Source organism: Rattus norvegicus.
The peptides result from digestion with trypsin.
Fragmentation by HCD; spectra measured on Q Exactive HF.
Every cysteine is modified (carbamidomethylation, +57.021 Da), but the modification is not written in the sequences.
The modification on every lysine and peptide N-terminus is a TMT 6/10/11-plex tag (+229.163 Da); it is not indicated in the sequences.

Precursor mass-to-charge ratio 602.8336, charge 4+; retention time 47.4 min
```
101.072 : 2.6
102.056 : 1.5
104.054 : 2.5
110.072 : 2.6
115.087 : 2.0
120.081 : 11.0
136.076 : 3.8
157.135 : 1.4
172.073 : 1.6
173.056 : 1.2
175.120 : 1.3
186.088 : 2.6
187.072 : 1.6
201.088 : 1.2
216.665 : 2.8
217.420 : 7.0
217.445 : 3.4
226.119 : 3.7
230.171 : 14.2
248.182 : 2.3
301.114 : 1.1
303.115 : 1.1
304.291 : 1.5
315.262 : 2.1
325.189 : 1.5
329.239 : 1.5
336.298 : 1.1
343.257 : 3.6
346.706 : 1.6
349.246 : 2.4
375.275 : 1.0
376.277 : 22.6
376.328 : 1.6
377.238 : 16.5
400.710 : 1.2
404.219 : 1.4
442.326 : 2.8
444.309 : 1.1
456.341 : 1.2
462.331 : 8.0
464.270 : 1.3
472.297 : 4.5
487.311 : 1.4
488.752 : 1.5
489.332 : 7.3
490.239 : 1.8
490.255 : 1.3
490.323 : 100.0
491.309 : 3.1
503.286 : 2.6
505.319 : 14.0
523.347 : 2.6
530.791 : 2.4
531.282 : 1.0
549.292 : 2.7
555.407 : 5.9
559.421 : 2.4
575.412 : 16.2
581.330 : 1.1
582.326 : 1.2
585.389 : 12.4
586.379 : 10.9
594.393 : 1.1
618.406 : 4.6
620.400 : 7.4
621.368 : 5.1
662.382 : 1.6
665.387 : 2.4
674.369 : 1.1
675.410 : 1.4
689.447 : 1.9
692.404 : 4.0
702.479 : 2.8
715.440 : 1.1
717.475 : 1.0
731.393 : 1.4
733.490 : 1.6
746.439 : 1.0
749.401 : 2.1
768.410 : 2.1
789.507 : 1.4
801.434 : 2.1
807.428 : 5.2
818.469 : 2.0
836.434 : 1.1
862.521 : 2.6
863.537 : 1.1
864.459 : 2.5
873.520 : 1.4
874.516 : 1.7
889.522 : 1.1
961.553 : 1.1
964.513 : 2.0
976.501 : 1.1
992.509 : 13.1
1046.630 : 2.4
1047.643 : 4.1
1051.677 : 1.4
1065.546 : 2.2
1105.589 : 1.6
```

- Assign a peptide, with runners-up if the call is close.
  VLLFSDGNSQGATAEAIEK
ID confidence: 99%

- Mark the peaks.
  y1 +K 376.277 | y2 +E 505.319 | y3 +I 618.406 | y4 +A 689.447 | y5 +E 818.469 | y6 +A 889.522 | b1 +V 329.239 | b2 +L 442.326 | b3 +L 555.407 | b4 +F 702.479 | b5 +S 789.507 | b7 +DG 961.553 | y2-H2O 487.311 | immonium Q 101.072 | immonium E 102.056 | immonium F 120.081 | tag ion 230.171